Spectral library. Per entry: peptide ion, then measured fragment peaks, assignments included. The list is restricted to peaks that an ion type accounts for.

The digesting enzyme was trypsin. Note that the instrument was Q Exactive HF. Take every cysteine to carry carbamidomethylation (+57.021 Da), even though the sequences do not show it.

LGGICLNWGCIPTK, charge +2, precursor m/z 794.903
• 129.103 → 27 <y1-18>
• 130.087 → 8 <y1-17>
• 133.044 → 12 <immonium C(cam)>
• 143.119 → 23 <a2>
• 147.114 → 31 <y1>
• 171.114 → 12 <b2>
• 200.141 → 7 <a3>
• 228.135 → 55 <b3>
• 248.162 → 13 <y2>
• 327.204 → 8 <y3-18>
• 345.213 → 100 <y3>
• 388.167 → 13 <internal-CLN>
• 501.249 → 10 <b5>
• 675.351 → 43 <y6>
• 861.431 → 22 <y7>
• 975.467 → 45 <y8>
• 1088.563 → 11 <y9>
• 1248.583 → 34 <y10>
Confidence: 0.99

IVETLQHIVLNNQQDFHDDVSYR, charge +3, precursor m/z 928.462
• 213.160 → 84 <b2>
• 251.150 → 17 <internal-HI>
• 425.220 → 24 <y3>
• 443.250 → 23 <b4>
• 446.203 → 21 <y7^2>
• 519.739 → 20 <y8^2>
• 524.282 → 84 <y4>
• 639.308 → 85 <y5>
• 754.335 → 90 <y6>
• 819.351 → 31 <y13^2>
• 821.452 → 59 <b7>
• 875.892 → 22 <y14^2>
• 891.401 → 100 <y7>
• 925.426 → 87 <y15^2>
• 934.534 → 76 <b8>
• 1033.602 → 73 <b9>
• 1038.465 → 97 <y8>
• 1050.505 → 31 <y17^2>
• 1051.000 → 68 <y17^2+i>
• 1106.017 → 22 <y18-17^2>
• 1146.676 → 23 <b10>
• 1153.480 → 94 <y9>
• 1277.608 → 23 <y21-17^2>
• 1281.569 → 49 <y10>
• 1286.123 → 27 <y21^2>
• 1849.853 → 30 <y15>
Confidence: 0.99

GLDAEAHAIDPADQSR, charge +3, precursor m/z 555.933
• 143.118 → 100 <a2>
• 171.113 → 27 <b2>
• 175.119 → 15 <y1>
• 326.171 → 28 <internal-IDP>
• 337.167 → 22 <y6^2>
• 390.210 → 29 <y3>
• 409.185 → 8 <internal-AEAH>
• 505.239 → 10 <y4>
• 576.278 → 13 <y5>
• 673.327 → 93 <y6>
• 748.342 → 38 <y14^2>
• 788.353 → 23 <y7>
• 901.431 → 14 <y8>
• 972.476 → 33 <y9>
Confidence: 0.99

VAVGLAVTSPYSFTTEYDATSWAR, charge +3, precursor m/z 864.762
• 185.092 → 16 <internal-SP>
• 185.129 → 9 <internal-LA>
• 228.135 → 9 <internal-AVG>
• 231.096 → 5 <internal-TE>
• 233.129 → 10 <internal-PY-28>
• 242.151 → 8 <internal-GLA>
• 246.156 → 10 <y2>
• 251.102 → 6 <internal-YS>
• 261.125 → 11 <internal-PY>
• 270.181 → 18 <b3>
• 327.205 → 7 <b4>
• 330.144 → 7 <internal-SPY-18>
• 341.219 → 40 <internal-AVGL>
• 348.156 → 10 <internal-SPY>
• 415.212 → 6 <y3-17>
• 432.236 → 18 <y3>
• 440.286 → 26 <b5>
• 483.326 → 7 <a6>
• 511.324 → 45 <b6>
• 519.266 → 30 <y4>
• 610.384 → 19 <b7>
• 620.316 → 34 <y5>
• 691.355 → 71 <y6>
• 711.443 → 6 <b8>
• 780.457 → 9 <b9-18>
• 806.380 → 72 <y7>
• 969.443 → 100 <y8>
• 1098.481 → 55 <y9>
• 1127.593 → 8 <b12-18>
• 1199.534 → 62 <y10>
• 1300.576 → 30 <y11>
• 1447.655 → 7 <y12>
Confidence: 0.99

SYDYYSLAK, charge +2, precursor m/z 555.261
• 84.081 → 4 <immonium K-17>
• 86.097 → 7 <immonium L/I>
• 129.102 → 7 <y1-18>
• 130.086 → 2 <y1-17>
• 136.076 → 33 <immonium Y>
• 147.113 → 7 <y1>
• 201.123 → 2 <y2-17>
• 218.150 → 7 <y2>
• 223.108 → 100 <a2>
• 251.103 → 20 <b2>
• 272.161 → 1 <internal-SLA>
• 279.099 → 9 <internal-YD>
• 331.233 → 5 <y3>
• 366.128 → 7 <b3>
• 414.166 → 2 <internal-YYS>
• 418.266 → 8 <y4>
• 442.161 → 4 <internal-YDY>
• 511.185 → 8 <b4-18>
• 529.192 → 4 <b4>
• 581.333 → 9 <y5>
• 744.389 → 8 <y6>
• 859.420 → 23 <y7>
Confidence: 0.99